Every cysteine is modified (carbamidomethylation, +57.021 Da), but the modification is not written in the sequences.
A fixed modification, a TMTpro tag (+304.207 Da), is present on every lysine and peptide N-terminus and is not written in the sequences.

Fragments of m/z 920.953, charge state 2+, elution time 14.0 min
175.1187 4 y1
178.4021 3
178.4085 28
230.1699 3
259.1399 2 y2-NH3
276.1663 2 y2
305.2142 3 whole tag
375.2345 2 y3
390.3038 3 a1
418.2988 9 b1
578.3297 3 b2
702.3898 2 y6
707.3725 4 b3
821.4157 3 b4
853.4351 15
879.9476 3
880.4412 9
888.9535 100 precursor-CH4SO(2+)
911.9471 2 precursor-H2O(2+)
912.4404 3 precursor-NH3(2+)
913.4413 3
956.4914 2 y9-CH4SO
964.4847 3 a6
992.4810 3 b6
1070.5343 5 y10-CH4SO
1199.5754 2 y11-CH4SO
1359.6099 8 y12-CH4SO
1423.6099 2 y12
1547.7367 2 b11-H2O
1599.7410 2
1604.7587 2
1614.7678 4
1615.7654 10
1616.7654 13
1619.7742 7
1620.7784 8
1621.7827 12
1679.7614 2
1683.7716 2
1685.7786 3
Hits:
1. LCENGNM[+15.9949]NNVVTR, confident, 99%
Mods: oxidation on M7 | Molecular formula: C67[13C]7H126N22[15N]2O26S2 | Calculated monoisotopic mass: 1839.8892 Da | Explained intensity: 57% | Bonds covered: 9 of 12 | Neutral mass: 1839.891 Da

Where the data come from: Sample source (organism): Homo sapiens. Proteins were subjected to digestion with trypsin. Acquisition details: instrument Orbitrap Fusion Lumos, fragmentation HCD.